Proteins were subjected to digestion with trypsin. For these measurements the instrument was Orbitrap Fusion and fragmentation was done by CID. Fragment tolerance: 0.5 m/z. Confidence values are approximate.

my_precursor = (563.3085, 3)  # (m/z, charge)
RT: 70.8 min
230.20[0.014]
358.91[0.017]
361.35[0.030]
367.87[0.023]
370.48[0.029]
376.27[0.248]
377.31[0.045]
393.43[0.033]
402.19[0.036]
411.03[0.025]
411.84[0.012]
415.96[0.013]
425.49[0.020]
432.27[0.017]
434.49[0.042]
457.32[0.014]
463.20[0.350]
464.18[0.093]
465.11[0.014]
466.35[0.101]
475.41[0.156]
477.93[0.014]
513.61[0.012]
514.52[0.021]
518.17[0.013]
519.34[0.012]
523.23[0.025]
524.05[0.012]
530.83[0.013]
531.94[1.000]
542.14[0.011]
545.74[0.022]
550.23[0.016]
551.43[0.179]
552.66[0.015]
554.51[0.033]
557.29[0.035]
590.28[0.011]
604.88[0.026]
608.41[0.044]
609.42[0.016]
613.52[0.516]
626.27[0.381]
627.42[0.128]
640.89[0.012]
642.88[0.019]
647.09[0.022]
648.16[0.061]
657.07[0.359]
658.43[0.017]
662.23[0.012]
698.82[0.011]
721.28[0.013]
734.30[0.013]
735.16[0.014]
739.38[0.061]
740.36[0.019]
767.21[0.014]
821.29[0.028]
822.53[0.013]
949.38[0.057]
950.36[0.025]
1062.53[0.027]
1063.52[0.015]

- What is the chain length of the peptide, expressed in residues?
  Length: 11 residues.

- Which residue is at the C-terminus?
  Lysine [K].

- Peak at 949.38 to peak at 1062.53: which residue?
  The two peaks differ by 113.15; this matches leucine or isoleucine (L/I), residue mass 113.08.

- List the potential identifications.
  [TMT6plex]-MASQSSQLYSK[TMT6plex]
Confidence in the match: almost certain

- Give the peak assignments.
  376.27 (y(1)) | 463.20 (y(2)) | 626.27 (y(3)) | 739.38 (y(4)) | 434.49 (y(5) 2+) | 367.87 (b(5) 2+) | 821.29 (b(6)) | 949.38 (b(7)) | 475.41 (b(7) 2+) | 1062.53 (b(8)) | 531.94 (b(8) 2+) | 613.52 (b(9) 2+) | 657.07 (b(10) 2+) | 402.19 (b(6)-H2O 2+) | 466.35 (b(7)-H2O 2+) | 557.29 (precursor-H2O 3+) | 377.31 (y(1) 13C) | 464.18 (y(2) 13C) | 627.42 (y(3) 13C) | 740.36 (y(4) 13C) | 950.36 (b(7) 13C) | 1063.52 (b(8) 13C)

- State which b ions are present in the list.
  b5, b6, b7, b8, b9 and b10.

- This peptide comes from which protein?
  NAD(P) transhydrogenase, mitochondrial (PAPYR_8461, B0F474), residues 860 to 870.

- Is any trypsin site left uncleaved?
  None were missed.